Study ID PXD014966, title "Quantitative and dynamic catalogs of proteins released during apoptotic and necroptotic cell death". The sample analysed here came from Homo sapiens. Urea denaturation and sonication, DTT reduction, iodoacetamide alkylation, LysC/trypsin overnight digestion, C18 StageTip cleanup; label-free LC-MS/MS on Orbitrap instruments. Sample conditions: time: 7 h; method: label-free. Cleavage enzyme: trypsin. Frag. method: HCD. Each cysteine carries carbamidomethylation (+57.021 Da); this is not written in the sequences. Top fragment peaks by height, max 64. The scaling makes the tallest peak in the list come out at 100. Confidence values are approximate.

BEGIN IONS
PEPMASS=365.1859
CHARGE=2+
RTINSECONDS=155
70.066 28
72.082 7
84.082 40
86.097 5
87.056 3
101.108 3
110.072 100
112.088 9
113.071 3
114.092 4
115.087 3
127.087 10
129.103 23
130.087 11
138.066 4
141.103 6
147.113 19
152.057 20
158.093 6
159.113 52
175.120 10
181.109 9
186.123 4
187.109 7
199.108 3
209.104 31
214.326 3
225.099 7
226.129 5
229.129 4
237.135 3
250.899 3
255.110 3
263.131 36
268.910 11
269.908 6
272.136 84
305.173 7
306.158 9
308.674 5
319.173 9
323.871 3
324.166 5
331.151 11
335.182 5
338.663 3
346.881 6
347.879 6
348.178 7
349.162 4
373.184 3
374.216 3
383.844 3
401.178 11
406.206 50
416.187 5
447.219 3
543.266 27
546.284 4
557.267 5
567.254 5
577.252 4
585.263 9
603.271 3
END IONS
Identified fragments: 72.082: imm V, 110.072: imm H, 112.088: imm R-NH3, 158.093: y1-NH3, 159.113: a2, 175.120: y1, 187.109: b2, 225.099: internal-HS, 237.135: internal-VH, 263.131: y5-H2O++, 272.136: y5++, 306.158: b3-H2O, 319.173: y3, 324.166: b3, 406.206: y4, 543.266: y5
Leading candidate: SVHSSGR - 75%; else anything else - 25%